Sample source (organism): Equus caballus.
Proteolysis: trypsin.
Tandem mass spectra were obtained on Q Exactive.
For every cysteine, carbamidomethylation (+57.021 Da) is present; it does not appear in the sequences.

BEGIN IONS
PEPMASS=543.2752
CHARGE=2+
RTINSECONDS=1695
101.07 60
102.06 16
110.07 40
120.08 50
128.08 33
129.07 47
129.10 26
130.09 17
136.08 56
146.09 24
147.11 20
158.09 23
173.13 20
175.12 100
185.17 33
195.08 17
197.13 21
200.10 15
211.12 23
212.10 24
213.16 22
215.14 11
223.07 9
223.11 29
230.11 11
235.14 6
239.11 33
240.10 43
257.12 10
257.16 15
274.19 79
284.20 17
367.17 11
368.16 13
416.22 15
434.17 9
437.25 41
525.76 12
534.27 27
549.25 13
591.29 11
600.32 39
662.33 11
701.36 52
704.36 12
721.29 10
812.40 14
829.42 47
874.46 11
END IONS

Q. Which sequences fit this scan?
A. QQQTYYVR
Confidence in the match: almost certain

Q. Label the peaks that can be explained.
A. 175.12 y1, 274.19 y2, 101.07 a1, 136.08 immonium Y, 701.36 y5, 829.42 y6, 240.10 b2-NH3, 437.25 y3, 600.32 y4, 239.11 b2-H2O, 534.27 parent-H2O^2, 212.10 int QT-H2O, 158.09 y1-NH3, 257.16 y2-NH3, 812.40 y6-NH3, 368.16 b3-NH3, 230.11 int QT, 367.17 b3-H2O, 257.12 b2

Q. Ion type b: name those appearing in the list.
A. b2.

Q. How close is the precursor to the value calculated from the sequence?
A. Calculated m/z 543.2724 implies an error of +5.2 ppm.

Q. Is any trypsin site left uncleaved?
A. None present.